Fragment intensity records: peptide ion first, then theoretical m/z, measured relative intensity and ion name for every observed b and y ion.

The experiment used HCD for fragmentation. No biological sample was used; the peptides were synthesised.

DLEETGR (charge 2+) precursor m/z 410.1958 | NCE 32
  175.119 70 (y1)
  229.118 150 (b2)
  232.140 70 (y2)
  333.188 280 (y3)
  462.231 400 (y4)
  591.273 999 (y5)

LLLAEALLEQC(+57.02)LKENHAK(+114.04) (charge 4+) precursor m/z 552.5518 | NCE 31
  227.175 649 (b2)
  261.156 100 (y1)
  332.193 120 (y2)
  340.259 100 (b3)
  411.297 50 (b4)
  469.252 30 (y3)
  477.262 20 (y7^2)
  495.249 50 (y11^3)
  532.944 40 (y12^3)
  540.339 40 (b5)
  557.277 70 (y8^2)
  583.295 40 (y4)
  611.376 170 (b6)
  621.306 150 (y9^2)
  685.828 629 (y10^2)
  712.337 70 (y5)
  724.460 30 (b7)
  742.370 999 (y11^2)
  798.912 460 (y12^2)
  834.430 559 (y13^2)
  840.432 70 (y6)
  898.952 440 (y14^2)
  934.470 390 (y15^2)
  953.516 30 (y7)
  991.012 20 (y16^2)
  1113.547 40 (y8)
  1241.606 20 (y9)
  1370.648 10 (y10)

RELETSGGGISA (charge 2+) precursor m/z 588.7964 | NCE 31
  177.087 559 (y2)
  286.151 10 (b2)
  290.171 10 (y3)
  387.193 20 (b7^2)
  399.235 30 (b3)
  415.704 80 (b8^2)
  444.215 50 (b9^2)
  528.278 80 (b4)
  544.273 100 (b11^2)
  629.325 50 (b5)
  716.357 60 (b6)
  773.379 60 (b7)
  830.400 130 (b8)
  887.422 999 (b9)
  1000.506 490 (b10)
  1087.538 20 (b11)

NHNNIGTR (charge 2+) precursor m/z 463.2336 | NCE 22
  175.119 48 (y1)
  252.109 758 (b2)
  276.167 16 (y2)
  333.188 145 (y3)
  366.152 64 (b3)
  406.212 580 (y7^2)
  446.272 64 (y4)
  480.195 16 (b4)
  560.315 242 (y5)
  593.279 81 (b5)
  674.358 999 (y6)
  751.348 16 (b7)

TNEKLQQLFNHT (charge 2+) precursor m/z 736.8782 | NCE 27
  120.066 137 (y1)
  216.098 301 (b2)
  257.124 356 (y2)
  345.140 301 (b3)
  371.167 274 (y3)
  473.235 82 (b4)
  478.264 27 (b8^2)
  518.236 287 (y4)
  586.320 342 (b5)
  629.333 192 (y10^2)
  631.320 219 (y5)
  677.349 999 (b11^2)
  686.354 342 (y11^2)
  714.378 192 (b6)
  759.378 164 (y6)
  842.437 110 (b7)
  887.437 274 (y7)
  955.521 137 (b8)
  1000.521 370 (y8)
  1102.589 110 (b9)
  1128.616 137 (y9)
  1216.632 164 (b10)
  1257.659 68 (y10)
  1353.691 27 (b11)

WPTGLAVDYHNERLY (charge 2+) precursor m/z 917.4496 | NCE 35
  182.081 60 (y1)
  284.139 140 (b2)
  295.165 20 (y2)
  385.187 230 (b3)
  442.208 80 (b4)
  451.266 200 (y3)
  497.741 40 (y7^2)
  580.309 100 (y4)
  604.788 60 (y9^2)
  626.330 60 (b6)
  640.307 80 (y10^2)
  694.352 290 (y5)
  696.849 50 (y11^2)
  725.360 100 (y12^2)
  770.371 40 (b13^2)
  775.884 90 (y13^2)
  824.410 270 (y14^2)
  831.411 360 (y6)
  840.425 20 (b8)
  994.474 999 (y7)
  1109.501 719 (y8)
  1208.569 490 (y9)
  1279.607 549 (y10)
  1392.691 130 (y11)
  1449.712 280 (y12)
  1550.760 250 (y13)
  1647.812 140 (y14)

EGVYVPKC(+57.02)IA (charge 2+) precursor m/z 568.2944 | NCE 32
  187.071 280 (b2)
  203.139 30 (y2)
  286.140 220 (b3)
  294.662 20 (y5^2)
  363.170 110 (y3)
  449.203 80 (b4)
  491.265 60 (y4)
  548.271 30 (b5)
  588.317 999 (y5)
  687.386 200 (y6)
  850.449 120 (y7)
  933.450 70 (b8)